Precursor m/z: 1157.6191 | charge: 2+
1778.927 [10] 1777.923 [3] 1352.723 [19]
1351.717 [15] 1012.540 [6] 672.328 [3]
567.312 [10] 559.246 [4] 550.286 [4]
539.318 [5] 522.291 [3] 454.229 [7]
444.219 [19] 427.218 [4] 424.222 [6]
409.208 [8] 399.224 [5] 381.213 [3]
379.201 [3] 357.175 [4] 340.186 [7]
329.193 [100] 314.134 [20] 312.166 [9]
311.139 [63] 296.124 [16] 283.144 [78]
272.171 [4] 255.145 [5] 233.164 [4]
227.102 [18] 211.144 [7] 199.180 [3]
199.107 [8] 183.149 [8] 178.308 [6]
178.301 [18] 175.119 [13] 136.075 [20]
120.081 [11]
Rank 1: YFILPESLPLENLLIDDGPR (0.99)
Mods: none; Elemental formula: C108H168N24O32; Calculated mass: 2313.2256 Da; Share of listed intensity explained: 87%; Bond coverage: 11 of 19; Protein match: Small nuclear ribonucleoprotein Sm D1 (O3P69_011664, A0AAW0T9E6); Residues: 67-86; Residues the ladder does not order: Y1-F2, P5-L8, P9-E11, N12-L14
Assignments: 120.081: Imm-F, 136.075: Imm-Y, 175.119: y(1)+, 183.149: internal LP-CO, 199.107: internal PE-CO, 211.144: internal LP, 227.102: internal PE, 255.145: y(2)-NH3+, 272.171: y(2)+, 283.144: a(2)+, 296.124: internal PES-H2O, 311.139: b(2)+, 312.166: y(3)-NH3+, 314.134: internal PES, 329.193: y(3)+, 340.186: internal LPE, 357.175: internal LEN, 424.222: b(3)+, 427.218: internal LPES, 444.219: y(4)+, 454.229: internal PLEN, 559.246: y(5)+, 567.312: internal PLENL, 672.328: y(6)+, 1012.540: y(9)+, 1351.717: y(12)+, 1352.723: y(12)+ isotope, 1777.923: y(16)+

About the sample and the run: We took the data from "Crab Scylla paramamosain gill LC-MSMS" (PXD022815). Sample organism: Scylla paramamosain. Digestion: trypsin. Instrument: Orbitrap Fusion Lumos (fragmentation by HCD).